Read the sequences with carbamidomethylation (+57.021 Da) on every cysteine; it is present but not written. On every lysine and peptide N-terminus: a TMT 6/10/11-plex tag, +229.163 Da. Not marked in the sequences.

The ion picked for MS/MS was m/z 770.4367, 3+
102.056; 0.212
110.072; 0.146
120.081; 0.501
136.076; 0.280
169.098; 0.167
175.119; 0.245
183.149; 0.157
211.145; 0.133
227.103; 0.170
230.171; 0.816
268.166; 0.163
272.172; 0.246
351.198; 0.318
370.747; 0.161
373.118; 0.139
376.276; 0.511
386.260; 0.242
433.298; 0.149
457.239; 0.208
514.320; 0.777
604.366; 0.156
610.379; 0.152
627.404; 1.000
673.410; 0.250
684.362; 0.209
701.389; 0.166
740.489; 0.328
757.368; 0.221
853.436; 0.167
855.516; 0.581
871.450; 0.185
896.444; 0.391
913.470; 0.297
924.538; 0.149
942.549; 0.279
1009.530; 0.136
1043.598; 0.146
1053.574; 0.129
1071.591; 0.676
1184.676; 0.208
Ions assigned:
- 175.119: y1 +R
- 272.172: y2 +P
- 701.389: y5 +CLR
- 351.198: y5++
- 913.470: y7 +PD
- 457.239: y7++
- 386.260: b2 +GV
- 514.320: b3 +Q
- 627.404: b4 +L
- 740.489: b5 +L
- 855.516: b6 +D
- 942.549: b7 +S
- 1071.591: b8 +E
- 1184.676: b9 +L
- 684.362: y5-NH3
- 896.444: y7-NH3
- 1009.530: y8-NH3
- 610.379: b4-NH3
- 924.538: b7-H2O
- 1053.574: b8-H2O
- 1043.598: a8
- 183.149: int(LP-CO)
- 211.145: int(LP)
- 373.118: int(PDC)
- 102.056: E immonium
- 230.171: intact tag
Peptide: GVQLLDSELVLPDCLRPR
ID confidence: near certain, 99%
Other contenders: -
Mods: only the fixed ones
Error: +4.6 ppm
Backbone bonds with an ion: 12 of 17
Neutral mass: 2308.288 Da
Residues whose order the peaks leave open: G1-V2, V10-L11, P12-D13, C14-R16

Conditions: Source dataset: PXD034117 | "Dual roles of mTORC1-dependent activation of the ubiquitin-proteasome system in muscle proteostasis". Sample origin: Mus musculus. The sample: material: skeletal muscle. Proteins were digested with trypsin. The spectra were recorded on Q Exactive HF.